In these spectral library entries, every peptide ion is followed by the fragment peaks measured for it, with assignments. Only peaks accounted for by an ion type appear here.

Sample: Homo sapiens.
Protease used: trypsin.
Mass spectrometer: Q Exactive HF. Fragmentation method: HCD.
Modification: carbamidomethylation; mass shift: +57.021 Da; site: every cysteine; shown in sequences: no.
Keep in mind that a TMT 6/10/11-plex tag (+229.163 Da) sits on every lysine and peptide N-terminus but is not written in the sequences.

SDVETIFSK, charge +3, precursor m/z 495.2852
[
120.081 : 93.0 Imm-F
230.170 : 49.9 cleaved tag
317.202 : 7.1 b1
376.276 : 45.2 y1
432.229 : 99.6 b2
463.307 : 100.0 y2
503.302 : 8.4 a3
531.298 : 52.2 b3
592.366 : 6.8 y3-H2O
610.376 : 69.9 y3
632.345 : 19.8 a4
660.340 : 89.9 b4
723.461 : 3.6 y4
733.393 : 17.7 a5
743.377 : 59.4 b5-H2O
761.388 : 38.2 b5
]
Probability: 99%

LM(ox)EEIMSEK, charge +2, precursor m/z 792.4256
[
230.170 : 100.0 cleaved tag
315.259 : 23.7 a1
343.254 : 18.2 b1
376.275 : 28.6 y1
426.291 : 8.0 b2-CH4SO
505.318 : 9.7 y2
555.334 : 10.3 b3-CH4SO
592.350 : 19.5 y3
684.375 : 27.9 b4-CH4SO
723.390 : 18.5 y4
760.425 : 31.2 parent-CH4SO++
797.460 : 13.9 b5-CH4SO
928.501 : 10.6 b6-CH4SO
1177.596 : 10.8 y8-CH4SO
]
Probability: 98%

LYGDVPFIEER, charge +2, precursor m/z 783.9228
[
120.081 : 19.3 Imm-F
136.076 : 23.0 Imm-Y
158.093 : 15.0 y1-NH3
173.056 : 7.7 GD internal
175.119 : 46.9 y1
217.134 : 13.8 PF-CO internal
230.170 : 100.0 cleaved tag
245.129 : 21.5 PF internal
287.135 : 7.3 y2-NH3
304.162 : 32.3 y2
315.259 : 25.1 a1
336.119 : 7.2 YGD internal
343.254 : 28.5 b1
358.213 : 8.6 PFI internal
487.255 : 7.9 PFIE internal
506.318 : 9.7 b2
678.366 : 89.1 b4
773.383 : 7.6 y6-NH3
777.435 : 39.8 b5
790.410 : 17.5 y6
889.478 : 57.8 y7
1021.556 : 12.5 b7
1061.526 : 6.7 y9
1224.591 : 12.4 y10
]
Probability: 99%